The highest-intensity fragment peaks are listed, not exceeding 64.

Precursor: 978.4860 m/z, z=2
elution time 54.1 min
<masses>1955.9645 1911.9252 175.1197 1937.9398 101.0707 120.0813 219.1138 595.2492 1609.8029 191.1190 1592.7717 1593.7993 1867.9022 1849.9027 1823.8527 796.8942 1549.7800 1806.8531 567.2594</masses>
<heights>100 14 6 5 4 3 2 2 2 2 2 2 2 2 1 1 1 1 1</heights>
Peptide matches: {"FAQPETGLGITPGFGGTQR and a sodium ion in place of a proton (+21.982 Da), position not fixed by the fragments": 0.40}
Observed mass: 1954.957 Da
What each peak is: imm. Q 101.0707, imm. F 120.0813, y1 175.1197, a2 191.1190, b2 219.1138, b5 595.2492, y16-NH3(2+) 796.8942, y16-NH3 1592.7717, y16 1609.8029, precursor 1955.9645

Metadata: The sample: material: cell pellet. Protease: trypsin. Instrument for these spectra: Q Exactive.